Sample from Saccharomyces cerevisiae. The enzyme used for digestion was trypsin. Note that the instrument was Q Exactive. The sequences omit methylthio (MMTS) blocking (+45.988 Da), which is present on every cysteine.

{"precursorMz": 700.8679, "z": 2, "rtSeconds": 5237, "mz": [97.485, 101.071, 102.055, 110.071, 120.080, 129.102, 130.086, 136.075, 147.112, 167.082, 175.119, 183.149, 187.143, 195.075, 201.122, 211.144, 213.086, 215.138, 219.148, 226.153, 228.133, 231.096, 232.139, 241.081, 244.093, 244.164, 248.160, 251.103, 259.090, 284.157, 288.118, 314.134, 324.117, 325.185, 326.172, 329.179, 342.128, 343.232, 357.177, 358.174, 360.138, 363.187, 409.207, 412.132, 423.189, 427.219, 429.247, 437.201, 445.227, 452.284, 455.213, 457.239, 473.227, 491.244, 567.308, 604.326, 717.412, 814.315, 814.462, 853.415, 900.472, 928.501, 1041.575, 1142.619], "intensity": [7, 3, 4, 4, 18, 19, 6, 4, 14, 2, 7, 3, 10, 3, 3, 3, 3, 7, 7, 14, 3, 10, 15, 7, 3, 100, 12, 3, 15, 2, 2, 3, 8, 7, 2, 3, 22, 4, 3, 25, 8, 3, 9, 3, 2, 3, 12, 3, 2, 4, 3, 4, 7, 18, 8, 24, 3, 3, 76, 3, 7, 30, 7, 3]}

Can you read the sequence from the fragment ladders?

Precursor (2+) at m/z 700.8679: neutral mass 1399.721 Da.

The y series goes from the C-terminus, and its starting value is water plus a proton (19.018):
y1 147.112: +128.094 = K
y2 248.160: +101.048 = T
y3 363.187: +115.027 = D
y4 491.244: +128.057 = Q
y5 604.326: +113.082 = L/I
y6 717.412: +113.086 = L/I
y7 814.462: +97.050 = P
y8 928.501: +114.039 = N
y9 1041.575: +113.074 = L/I
y10 1142.619: +101.044 = T
From: last y ion; to: whole peptide (MH+); difference: 258.11 = a gap that this step does not resolve

The b ions, taken from the N-terminus, build up from a proton (1.007):
b2 259.090: +258.083 = a gap consistent with E + E
b3 360.138: +101.048 = T
b4 473.227: +113.089 = L/I

Together the steps give [258.083 Da]TLNPLLQDTK, with each open stretch written as its mass. Mass does not tell L from I, so L stands for either.

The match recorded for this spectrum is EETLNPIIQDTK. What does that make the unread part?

EE weighs 258.085, for the gap of 258.083.
Calculated mass 1399.719 Da; observed 1399.721 Da.

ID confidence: almost certain
Matched peaks: 101.071 is Imm-Q, 102.055 is a1, 129.102 is y1-18, 130.086 is y1-17, 147.112 is y1, 183.149 is internal-PI-28, 187.143 is internal-TL-28, 211.144 is internal-PI, 215.138 is internal-TL, 228.133 is internal-LN, 231.096 is a2, 241.081 is b2-18, 244.093 is internal-QD, 248.160 is y2, 259.090 is b2, 325.185 is internal-LNP, 329.179 is internal-TLN, 342.128 is b3-18, 357.177 is internal-IQD, 360.138 is b3, 363.187 is y3, 445.227 is a4, 452.284 is internal-PIIQ, 455.213 is b4-18, 473.227 is b4, 491.244 is y4, 567.308 is internal-PIIQD, 604.326 is y5, 717.412 is y6, 814.462 is y7, 928.501 is y8, 1041.575 is y9, 1142.619 is y10